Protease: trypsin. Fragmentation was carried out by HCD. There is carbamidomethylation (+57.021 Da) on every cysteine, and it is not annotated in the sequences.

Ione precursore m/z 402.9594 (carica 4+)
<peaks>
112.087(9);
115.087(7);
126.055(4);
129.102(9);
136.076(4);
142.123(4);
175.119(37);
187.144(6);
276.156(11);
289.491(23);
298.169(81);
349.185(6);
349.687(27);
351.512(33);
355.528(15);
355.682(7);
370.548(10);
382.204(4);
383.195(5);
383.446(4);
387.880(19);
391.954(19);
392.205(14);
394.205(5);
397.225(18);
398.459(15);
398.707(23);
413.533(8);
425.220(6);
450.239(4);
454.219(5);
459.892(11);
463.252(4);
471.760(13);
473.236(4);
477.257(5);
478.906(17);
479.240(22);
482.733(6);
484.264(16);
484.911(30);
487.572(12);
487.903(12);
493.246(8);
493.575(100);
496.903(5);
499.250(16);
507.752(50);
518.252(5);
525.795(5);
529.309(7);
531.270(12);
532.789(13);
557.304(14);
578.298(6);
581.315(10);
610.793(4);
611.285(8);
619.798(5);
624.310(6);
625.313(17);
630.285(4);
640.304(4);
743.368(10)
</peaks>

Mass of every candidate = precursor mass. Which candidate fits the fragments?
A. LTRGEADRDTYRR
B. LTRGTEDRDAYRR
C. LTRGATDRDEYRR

Answer: A
Matched b and y ions: 13 for A, 6 for B and 5 for C.

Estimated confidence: very strong, 98%
Interpreted peaks:
- y1, 175.119
- y4^2+, 298.169
- y5^2+, 355.682
- y6^3+, 289.491
- y8^3+, 351.512
- y10^2+, 619.798
- y10^3+, 413.533
- y12^3+, 499.250
- b5, 557.304
- b7, 743.368
- b8^2+, 450.239
- b9^2+, 507.752
- b12^3+, 478.906
- y3-NH3, 477.257
- y4-NH3, 578.298
- y6-NH3^2+, 425.220
- y7-NH3^2+, 482.733
- y8-NH3^2+, 518.252
- y10-H2O^2+, 610.793
- y10-NH3^2+, 611.285
- a2, 187.144
- a5, 529.309
- precursor-H2O^4+, 398.459
- precursor-NH3^4+, 398.707
- immonium R-NH3, 112.087
- immonium Y, 136.076
- b12^3+ iso1, 479.240